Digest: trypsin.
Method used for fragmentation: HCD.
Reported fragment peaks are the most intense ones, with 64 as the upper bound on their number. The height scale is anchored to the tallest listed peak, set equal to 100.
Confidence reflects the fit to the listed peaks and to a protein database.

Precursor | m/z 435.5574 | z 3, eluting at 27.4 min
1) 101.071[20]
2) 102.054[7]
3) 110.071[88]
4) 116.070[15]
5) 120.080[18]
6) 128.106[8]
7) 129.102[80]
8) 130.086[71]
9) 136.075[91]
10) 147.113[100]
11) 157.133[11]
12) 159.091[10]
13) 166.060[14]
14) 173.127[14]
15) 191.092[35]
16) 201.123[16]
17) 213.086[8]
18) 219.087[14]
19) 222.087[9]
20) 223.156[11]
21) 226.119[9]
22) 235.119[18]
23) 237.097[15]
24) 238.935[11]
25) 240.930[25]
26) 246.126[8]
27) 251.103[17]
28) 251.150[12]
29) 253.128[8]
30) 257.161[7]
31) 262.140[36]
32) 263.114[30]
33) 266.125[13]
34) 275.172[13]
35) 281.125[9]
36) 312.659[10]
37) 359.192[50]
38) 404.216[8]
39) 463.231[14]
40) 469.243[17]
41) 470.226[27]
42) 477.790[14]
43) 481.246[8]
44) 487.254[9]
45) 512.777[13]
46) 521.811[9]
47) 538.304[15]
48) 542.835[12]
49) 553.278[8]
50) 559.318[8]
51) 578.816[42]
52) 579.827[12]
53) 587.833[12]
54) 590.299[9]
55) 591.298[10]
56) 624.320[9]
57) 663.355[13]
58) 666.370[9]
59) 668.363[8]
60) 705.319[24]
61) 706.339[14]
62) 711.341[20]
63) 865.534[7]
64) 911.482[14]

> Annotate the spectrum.
147.113 = y1, 262.140 = y2, 359.192 = y3, 487.254 = y4, 624.320 = y5, 312.659 = y5++, 711.341 = y6, 512.777 = y9++, 281.125 = b2, 481.246 = b4, 129.102 = y1-H2O, 130.086 = y1-NH3, 469.243 = y4-H2O, 470.226 = y4-NH3, 263.114 = b2-H2O, 463.231 = b4-H2O, 663.355 = b6-H2O, 116.070 = a1, 253.128 = a2, 173.127 = internal LS-CO, 201.123 = internal LS, 213.086 = internal PD, 223.156 = internal HL-CO, 226.119 = internal QP, 251.150 = internal HL, 266.125 = internal HQ, 101.071 = Imm-Q, 110.071 = Imm-H

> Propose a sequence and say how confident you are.
[Acetyl]-THLSLSHQPDK (secure, 99%)